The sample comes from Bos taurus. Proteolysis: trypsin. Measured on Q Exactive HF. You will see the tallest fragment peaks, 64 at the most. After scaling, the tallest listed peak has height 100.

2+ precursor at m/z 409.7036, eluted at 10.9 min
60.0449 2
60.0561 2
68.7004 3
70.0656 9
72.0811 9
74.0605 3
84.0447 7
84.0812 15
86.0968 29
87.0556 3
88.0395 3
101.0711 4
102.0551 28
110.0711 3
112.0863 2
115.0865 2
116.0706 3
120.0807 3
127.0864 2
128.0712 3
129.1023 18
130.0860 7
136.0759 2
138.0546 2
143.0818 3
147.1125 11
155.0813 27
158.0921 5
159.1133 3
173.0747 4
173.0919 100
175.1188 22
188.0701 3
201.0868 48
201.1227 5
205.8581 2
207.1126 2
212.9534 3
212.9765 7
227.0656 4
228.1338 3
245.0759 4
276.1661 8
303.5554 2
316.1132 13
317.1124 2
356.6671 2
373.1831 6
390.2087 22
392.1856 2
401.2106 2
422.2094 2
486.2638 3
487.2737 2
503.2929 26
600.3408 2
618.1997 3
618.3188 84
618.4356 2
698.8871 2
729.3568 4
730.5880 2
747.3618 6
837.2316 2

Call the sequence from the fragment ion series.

With m/z 409.7036 and charge 2+, the precursor has a neutral mass of 817.393 Da.

y series, C-terminal residue first, counted from water plus a proton (19.018):
y1 175.1188: +156.1010 = R
y2 276.1661: +101.0473 = T
y3 390.2087: +114.0426 = N
y4 503.2929: +113.0842 = L/I
y5 618.3188: +115.0259 = D
y6 747.3618: +129.0430 = E
Delta (MH+ - last y): 71.04 = A

b series | from N-terminus | start H+ (1.007):
b2 201.0868: +200.0795 = a gap, perhaps A + E
b3 316.1132: +115.0264 = D

The matching peptide is AEDLNTR; 817.393 Da is its calculated mass. The masses do not tell L from I, so that choice is not read from the ladders.

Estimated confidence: 0.99
Fragment assignments:
m/z 74.06: T immonium
m/z 84.04: E-H2O immonium
m/z 86.10: L/I immonium
m/z 87.06: N immonium
m/z 88.04: D immonium
m/z 102.06: E immonium
m/z 112.09: R-NH3 immonium
m/z 158.09: y1-NH3
m/z 173.09: a2
m/z 175.12: y1
m/z 201.09: b2
m/z 227.07: int(ED-H2O)
m/z 228.13: int(LN)
m/z 245.08: int(ED)
m/z 276.17: y2
m/z 316.11: b3
m/z 373.18: y3-NH3
m/z 390.21: y3
m/z 486.26: y4-NH3
m/z 503.29: y4
m/z 618.32: y5
m/z 729.36: y6-H2O
m/z 747.36: y6